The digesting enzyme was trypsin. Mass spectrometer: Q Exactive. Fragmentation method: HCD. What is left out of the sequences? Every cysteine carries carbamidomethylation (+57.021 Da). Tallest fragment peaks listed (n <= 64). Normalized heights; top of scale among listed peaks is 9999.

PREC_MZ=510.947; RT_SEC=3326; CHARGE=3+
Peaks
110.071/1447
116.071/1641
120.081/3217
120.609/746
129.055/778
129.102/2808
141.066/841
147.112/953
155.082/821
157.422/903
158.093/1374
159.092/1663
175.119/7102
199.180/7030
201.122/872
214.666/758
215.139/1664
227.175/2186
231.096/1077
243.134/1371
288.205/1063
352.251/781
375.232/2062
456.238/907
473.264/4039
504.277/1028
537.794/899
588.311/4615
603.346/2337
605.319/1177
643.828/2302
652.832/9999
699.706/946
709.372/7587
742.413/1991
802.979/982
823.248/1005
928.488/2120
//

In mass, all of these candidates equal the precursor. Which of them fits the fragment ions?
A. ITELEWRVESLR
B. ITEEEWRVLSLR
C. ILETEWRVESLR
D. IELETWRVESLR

C
Ion types: b and y; matched: 10 for A, 5 for B, 12 for C and 10 for D.

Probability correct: 0.99
Assigned peaks:
- y1-NH3, 158.093
- imm(W), 159.092
- y1, 175.119
- a2, 199.180
- SL internal, 201.122
- LE-CO internal, 215.139
- b2, 227.175
- ET internal, 231.096
- LE internal, 243.134
- y2, 288.205
- y3, 375.232
- b7-NH3^2, 456.238
- y7^2, 473.264
- y4, 504.277
- y8^2, 537.794
- y9^2, 588.311
- y5, 603.346
- y10-H2O^2, 643.828
- y10^2, 652.832
- y11^2, 709.372
- y6-NH3, 742.413
- b7, 928.488